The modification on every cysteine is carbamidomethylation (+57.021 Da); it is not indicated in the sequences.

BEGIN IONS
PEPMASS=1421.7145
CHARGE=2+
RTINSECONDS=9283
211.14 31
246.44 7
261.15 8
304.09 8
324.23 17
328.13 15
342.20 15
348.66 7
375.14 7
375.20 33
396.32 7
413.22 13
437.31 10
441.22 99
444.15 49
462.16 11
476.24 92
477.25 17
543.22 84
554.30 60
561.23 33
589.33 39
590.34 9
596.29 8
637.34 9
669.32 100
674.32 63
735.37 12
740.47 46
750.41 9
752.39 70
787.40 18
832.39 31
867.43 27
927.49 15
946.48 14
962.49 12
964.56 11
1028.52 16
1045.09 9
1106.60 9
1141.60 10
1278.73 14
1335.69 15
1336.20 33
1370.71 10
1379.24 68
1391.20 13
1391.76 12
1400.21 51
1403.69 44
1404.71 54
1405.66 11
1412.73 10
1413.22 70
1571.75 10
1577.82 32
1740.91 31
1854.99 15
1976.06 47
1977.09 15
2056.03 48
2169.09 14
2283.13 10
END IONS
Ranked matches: {"(carb)-EMASVLISDLYGSTLTRPDIASGFQK": "fairly high, 90%"}
Modified residues: carbamylation on the N-terminus | Monoisotopic mass: 2841.4219 Da | Explained intensity: 37% | Cleavages seen: 13 of 25 | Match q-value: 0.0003 | Observed mass: 2841.414 Da
Peak assignments: 543.22 (b5-H2O); 752.39 (y14-NH3 2+); 1413.22 (parent-NH3 2+); 674.32 (b6); 444.15 (b4-H2O); 2056.03 (y19); 561.23 (b5); 1336.20 (y25 2+ 13C); 1577.82 (y15); 1740.91 (y16); 787.40 (b7); 1028.52 (y19 2+); 927.49 (y17 2+); 1335.69 (y25 2+); 2169.09 (y20); 962.49 (y9); 462.16 (b4); 1412.73 (parent-H2O 2+); 1141.60 (y21 2+); 750.41 (y7); 637.34 (y6); 304.09 (b2); 375.14 (b3)

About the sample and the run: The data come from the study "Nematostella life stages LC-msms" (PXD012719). The sample was prepared from Nematostella vectensis. Digestion protease: trypsin. Precursors were fragmented using HCD; instrument: Q Exactive.